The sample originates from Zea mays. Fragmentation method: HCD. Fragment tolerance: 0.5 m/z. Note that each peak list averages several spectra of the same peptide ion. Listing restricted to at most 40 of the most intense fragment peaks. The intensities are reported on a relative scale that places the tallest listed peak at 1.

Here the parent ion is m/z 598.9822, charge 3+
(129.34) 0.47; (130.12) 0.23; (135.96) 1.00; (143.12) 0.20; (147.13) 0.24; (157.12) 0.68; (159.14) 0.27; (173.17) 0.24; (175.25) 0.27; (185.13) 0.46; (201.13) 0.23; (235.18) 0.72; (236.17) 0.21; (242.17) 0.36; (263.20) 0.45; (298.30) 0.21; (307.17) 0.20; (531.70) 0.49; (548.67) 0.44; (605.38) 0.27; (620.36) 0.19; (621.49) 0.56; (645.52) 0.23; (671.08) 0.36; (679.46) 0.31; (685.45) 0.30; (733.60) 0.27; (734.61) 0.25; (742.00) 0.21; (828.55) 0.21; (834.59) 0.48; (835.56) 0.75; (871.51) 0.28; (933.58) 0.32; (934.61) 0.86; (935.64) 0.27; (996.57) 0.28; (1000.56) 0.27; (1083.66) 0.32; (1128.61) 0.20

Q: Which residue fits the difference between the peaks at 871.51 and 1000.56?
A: The match is glutamate (E): gap 129.05, residue mass 129.04.

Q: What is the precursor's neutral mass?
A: M = (m/z − 1.00728) × 3 = 1793.925 Da.

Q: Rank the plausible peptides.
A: ALQAAVLQEWHQLC[+57.0215]K
Match probability: 99%

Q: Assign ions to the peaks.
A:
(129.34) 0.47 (?); (130.12) 0.23 (?); (135.96) 1.00 (?); (143.12) 0.20 (?); (147.13) 0.24 (y1); (157.12) 0.68 (a2); (159.14) 0.27 (imm(W)); (173.17) 0.24 (?); (175.25) 0.27 (?); (185.13) 0.46 (b2); (201.13) 0.23 (?); (235.18) 0.72 (?); (236.17) 0.21 (?); (242.17) 0.36 (?); (263.20) 0.45 (?); (298.30) 0.21 (?); (307.17) 0.20 (y2); (531.70) 0.49 (?); (548.67) 0.44 (?); (605.38) 0.27 (?); (620.36) 0.19 (?); (621.49) 0.56 (y9^2+); (645.52) 0.23 (?); (671.08) 0.36 (y10^2+); (679.46) 0.31 (b12-H2O^2+); (685.45) 0.30 (y5); (733.60) 0.27 (?); (734.61) 0.25 (?); (742.00) 0.21 (y12^2+); (828.55) 0.21 (?); (834.59) 0.48 (?); (835.56) 0.75 (?); (871.51) 0.28 (y6); (933.58) 0.32 (?); (934.61) 0.86 (?); (935.64) 0.27 (?); (996.57) 0.28 (?); (1000.56) 0.27 (y7); (1083.66) 0.32 (?); (1128.61) 0.20 (y8)